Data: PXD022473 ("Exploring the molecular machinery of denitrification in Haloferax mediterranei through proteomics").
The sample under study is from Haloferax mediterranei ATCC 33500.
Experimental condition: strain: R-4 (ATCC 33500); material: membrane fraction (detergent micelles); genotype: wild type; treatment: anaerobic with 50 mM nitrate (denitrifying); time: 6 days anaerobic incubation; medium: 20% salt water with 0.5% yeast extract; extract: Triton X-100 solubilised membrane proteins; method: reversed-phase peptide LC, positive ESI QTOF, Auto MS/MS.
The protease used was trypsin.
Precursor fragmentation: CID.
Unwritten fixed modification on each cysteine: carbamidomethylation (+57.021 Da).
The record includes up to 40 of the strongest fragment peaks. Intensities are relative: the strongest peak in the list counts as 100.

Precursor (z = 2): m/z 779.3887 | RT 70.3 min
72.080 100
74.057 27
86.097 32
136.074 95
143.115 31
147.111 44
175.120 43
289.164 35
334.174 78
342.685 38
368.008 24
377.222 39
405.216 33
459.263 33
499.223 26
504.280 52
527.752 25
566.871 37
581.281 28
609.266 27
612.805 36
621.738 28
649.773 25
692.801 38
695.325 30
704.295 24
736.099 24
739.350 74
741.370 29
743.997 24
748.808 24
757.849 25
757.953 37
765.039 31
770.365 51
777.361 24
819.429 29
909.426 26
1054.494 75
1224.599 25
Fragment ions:
- 72.080: imm(V)
- 136.074: imm(Y)
- 143.115: a2
- 175.120: y1
- 334.174: b3
- 405.216: b4
- 504.280: b5
- 527.752: y9 2+
- 581.281: y4
- 612.805: y11 2+
- 739.350: y6
- 819.429: b8
- 1054.494: y9
- 1224.599: y11
Candidate: AVYAVTDVGTFCVR (probable)
Chemical formula: C69H108N18O21S
Monoisotopic mass: 1556.7657 Da
Mass error: -1.8 ppm
Bonds covered: 6 of 13
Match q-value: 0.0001
Stretches of unproven order: A1-Y3, T6-V8, G9-T10, F11-V13